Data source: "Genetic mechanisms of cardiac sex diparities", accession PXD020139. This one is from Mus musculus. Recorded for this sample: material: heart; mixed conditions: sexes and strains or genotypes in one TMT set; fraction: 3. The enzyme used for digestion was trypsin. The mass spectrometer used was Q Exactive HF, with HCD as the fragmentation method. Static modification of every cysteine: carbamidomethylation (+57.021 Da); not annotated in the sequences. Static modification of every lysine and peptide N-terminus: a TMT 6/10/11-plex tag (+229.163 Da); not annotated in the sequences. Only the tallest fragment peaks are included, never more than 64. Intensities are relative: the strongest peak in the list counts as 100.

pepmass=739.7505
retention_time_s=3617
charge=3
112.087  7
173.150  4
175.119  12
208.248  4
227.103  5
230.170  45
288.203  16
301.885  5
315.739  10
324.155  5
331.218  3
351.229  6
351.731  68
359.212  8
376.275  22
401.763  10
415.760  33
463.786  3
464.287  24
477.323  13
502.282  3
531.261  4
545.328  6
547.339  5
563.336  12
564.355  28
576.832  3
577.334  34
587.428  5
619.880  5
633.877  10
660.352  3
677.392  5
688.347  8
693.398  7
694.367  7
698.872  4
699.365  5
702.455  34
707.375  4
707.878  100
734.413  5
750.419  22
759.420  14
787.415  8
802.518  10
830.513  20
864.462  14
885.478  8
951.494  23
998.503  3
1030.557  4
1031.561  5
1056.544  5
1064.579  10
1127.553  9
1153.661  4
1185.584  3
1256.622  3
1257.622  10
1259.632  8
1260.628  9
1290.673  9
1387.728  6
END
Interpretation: KDQPPELSNGESTK 99%
Theoretical neutral mass: 2216.2257 Da | Precursor mass error: +1.8 ppm | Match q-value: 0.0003 | From protein: Myocardial zonula adherens protein (Myzap, Q3UIJ9) | Position in protein: 52-65 | Protein's organism: Mus musculus | Observed mass: 2216.230 Da
Peak assignments: int PE 227.103, whole tag 230.170, int PPE 324.155, b2^2+ 351.731, y1 376.275, b3^2+ 415.760, b4^2+ 464.287, y2 477.323, y3 564.355, b6^2+ 577.334, b1 587.428, b7^2+ 633.877, b8^2+ 677.392, y4 693.398, y11^2+ 694.367, b2 702.455, b9^2+ 734.413, y5 750.419, a3 802.518, b3 830.513, y6 864.462, y7 951.494, y8 1064.579, b6 1153.661, y10 1290.673, y11 1387.728